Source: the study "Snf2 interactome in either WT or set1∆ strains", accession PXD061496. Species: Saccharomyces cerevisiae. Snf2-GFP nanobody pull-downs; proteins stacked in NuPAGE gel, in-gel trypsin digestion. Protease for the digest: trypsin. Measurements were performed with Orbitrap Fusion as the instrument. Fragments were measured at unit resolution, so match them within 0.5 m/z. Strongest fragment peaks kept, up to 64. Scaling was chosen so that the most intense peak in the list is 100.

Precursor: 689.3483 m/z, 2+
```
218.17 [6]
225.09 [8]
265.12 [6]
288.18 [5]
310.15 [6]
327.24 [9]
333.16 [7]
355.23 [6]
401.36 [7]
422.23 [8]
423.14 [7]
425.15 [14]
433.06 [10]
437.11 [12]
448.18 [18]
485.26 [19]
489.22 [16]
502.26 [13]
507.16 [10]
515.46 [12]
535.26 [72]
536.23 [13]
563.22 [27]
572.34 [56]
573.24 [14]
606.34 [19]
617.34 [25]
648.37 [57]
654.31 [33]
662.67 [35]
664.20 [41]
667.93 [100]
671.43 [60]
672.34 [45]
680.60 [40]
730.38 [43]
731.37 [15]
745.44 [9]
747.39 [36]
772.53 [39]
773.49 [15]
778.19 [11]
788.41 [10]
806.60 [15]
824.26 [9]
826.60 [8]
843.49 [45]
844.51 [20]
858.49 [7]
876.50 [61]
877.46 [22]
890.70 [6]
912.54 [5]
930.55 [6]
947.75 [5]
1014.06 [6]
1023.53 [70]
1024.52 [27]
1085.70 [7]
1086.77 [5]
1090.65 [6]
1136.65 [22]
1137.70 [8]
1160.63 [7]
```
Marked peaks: y2+ = 218.17, b2-NH3+ = 225.09, a3+ = 327.24, y3+ = 333.16, b3+ = 355.23, y4+ = 448.18, b4-NH3+ = 485.26, b4+ = 502.26, y5+ = 535.26, y5+ isotope = 536.23, y11++ = 617.34, y6+ = 648.37, parent-H2O++ = 680.60, b6+ = 730.38, b6+ isotope = 731.37, y7+ = 747.39, b7+ = 843.49, b7+ isotope = 844.51, y8-H2O+ = 858.49, y8+ = 876.50, y8+ isotope = 877.46, b8-H2O+ = 912.54, b8+ = 930.55, y9+ = 1023.53, y9+ isotope = 1024.52, y10+ = 1136.65, y10+ isotope = 1137.70, b10+ = 1160.63
Peptide call: [+57.0215]-SPIFEVLSDDAK
Certainty: 0.85
Calculated mass: 1376.6824 Da
Intensity explained: 50%
Protein match: Actin-like protein ARP9 (ARP9, Q05123)
Protein positions: 216-227
Species: Saccharomyces cerevisiae
Neutral mass: 1376.682 Da